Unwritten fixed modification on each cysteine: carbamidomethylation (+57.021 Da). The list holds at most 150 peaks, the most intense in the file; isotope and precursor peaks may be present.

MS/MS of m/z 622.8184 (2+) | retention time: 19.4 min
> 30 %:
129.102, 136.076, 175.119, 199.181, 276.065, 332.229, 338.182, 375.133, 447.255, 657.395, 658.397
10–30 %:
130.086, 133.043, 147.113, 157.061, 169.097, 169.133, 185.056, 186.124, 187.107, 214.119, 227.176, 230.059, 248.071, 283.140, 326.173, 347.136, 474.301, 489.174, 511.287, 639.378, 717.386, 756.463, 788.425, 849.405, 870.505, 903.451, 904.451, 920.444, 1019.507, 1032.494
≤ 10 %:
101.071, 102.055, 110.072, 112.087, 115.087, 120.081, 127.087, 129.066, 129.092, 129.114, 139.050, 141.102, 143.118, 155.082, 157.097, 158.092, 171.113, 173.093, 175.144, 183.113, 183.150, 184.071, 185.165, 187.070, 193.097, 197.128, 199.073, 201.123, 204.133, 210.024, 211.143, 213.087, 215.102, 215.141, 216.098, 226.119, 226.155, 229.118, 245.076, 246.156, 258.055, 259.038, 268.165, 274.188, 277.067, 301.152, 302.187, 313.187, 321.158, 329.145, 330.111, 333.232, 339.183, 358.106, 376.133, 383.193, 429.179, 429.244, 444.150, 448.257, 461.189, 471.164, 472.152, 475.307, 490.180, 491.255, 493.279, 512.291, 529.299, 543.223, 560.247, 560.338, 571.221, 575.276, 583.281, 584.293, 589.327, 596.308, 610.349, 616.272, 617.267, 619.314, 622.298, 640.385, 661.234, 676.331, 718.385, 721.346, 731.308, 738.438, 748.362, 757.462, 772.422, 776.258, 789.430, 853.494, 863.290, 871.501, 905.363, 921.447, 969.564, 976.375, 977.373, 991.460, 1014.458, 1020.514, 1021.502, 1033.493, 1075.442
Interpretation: CDVNVPLDGKK
Assignment confidence: 98%
Calculated mass: 1243.6231 Da; Mass error: -0.7 ppm; Matched intensity: 45%; Species: Phaeodactylum tricornutum; Precursor neutral mass: 1243.622 Da; Residues whose order the peaks leave open: C1-D2, G9-K10
Interpreted peaks: 657.395 -> y6 | 276.065 -> b2 | 129.102 -> y1-H2O | 375.133 -> b3 | 658.397 -> y6 13C | 447.255 -> y4 | 332.229 -> y3 | 133.043 -> a1 | 511.287 -> PLDGK internal | 147.113 -> y1 | 489.174 -> b4 | 756.463 -> y7 | 326.173 -> PLD internal | 248.071 -> a2 | 870.505 -> y8 | 347.136 -> a3 | 639.378 -> y6-H2O | 130.086 -> y1-NH3 | 301.152 -> DGK internal | 383.193 -> PLDG internal | 277.067 -> b2 13C | 512.291 -> PLDGK internal 13C | 376.133 -> b3 13C | 560.338 -> y5 | 969.564 -> y9 | 448.257 -> y4 13C | 471.164 -> b4-H2O | 429.244 -> y4-H2O | 757.462 -> y7 13C | 490.180 -> b4 13C | 640.385 -> y6-H2O 13C | 329.145 -> DVN internal | 472.152 -> b4-NH3 | 313.187 -> VNV internal | 258.055 -> b2-H2O | 871.501 -> y8 13C | 333.232 -> y3 13C | 571.221 -> b5-NH3

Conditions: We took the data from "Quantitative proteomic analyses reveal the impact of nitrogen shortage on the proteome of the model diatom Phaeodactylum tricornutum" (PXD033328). Sampled organism(s): Phaeodactylum tricornutum. Recorded for this sample: strain: Pt1 CCMP2561; material: cells; time: 7 days. Proteolysis was carried out with trypsin. Acquisition details: instrument Q Exactive HF, fragmentation HCD.